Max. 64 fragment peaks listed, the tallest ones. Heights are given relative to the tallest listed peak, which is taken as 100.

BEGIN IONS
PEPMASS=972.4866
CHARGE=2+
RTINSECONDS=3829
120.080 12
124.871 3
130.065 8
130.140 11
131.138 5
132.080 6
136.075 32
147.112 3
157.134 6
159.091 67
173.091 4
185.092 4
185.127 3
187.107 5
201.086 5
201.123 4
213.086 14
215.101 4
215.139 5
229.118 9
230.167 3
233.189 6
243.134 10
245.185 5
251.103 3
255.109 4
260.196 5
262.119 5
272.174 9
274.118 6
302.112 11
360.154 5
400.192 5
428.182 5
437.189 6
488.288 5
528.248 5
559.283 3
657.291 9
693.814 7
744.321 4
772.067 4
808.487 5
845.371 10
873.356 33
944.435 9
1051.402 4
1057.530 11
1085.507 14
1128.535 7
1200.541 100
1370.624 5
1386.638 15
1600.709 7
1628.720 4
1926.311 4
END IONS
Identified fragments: 245.185 y2 +IL | 400.192 b3 +DRQ | 528.248 b4 +Q | 657.291 b5 +E | 744.321 b6 +S | 873.356 b7 +E | 1085.507 b9 +VL | 1200.541 b10 +D | 693.814 b11++ +W | 255.109 b2-NH3 | 845.371 a7 | 157.134 internal AI-CO | 173.091 internal EA-CO | 185.127 internal AI | 201.086 internal EA | 201.123 internal EV-CO | 215.139 internal IE-CO | 229.118 internal EV | 243.134 internal IE | 274.118 internal DW-CO | 302.112 internal DW | 159.091 immonium W
Potential peptides:
  DRQQESEVLDWIEAIL (0.99)
Molecular formula: C85H134N22O30; Calculated mass: 1942.9636 Da; Share of listed intensity explained: 58%; Cleavages seen: 9 of 15; Protein: Myophilin (CSKR_111833, A0A8T1M634); Residues: 23-38

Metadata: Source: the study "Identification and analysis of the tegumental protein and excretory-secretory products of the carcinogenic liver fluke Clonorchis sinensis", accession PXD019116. The study covers Rattus norvegicus and Clonorchis sinensis. The sample: time: adult stage. Digest: trypsin. The instrument in this experiment was LTQ Orbitrap Elite.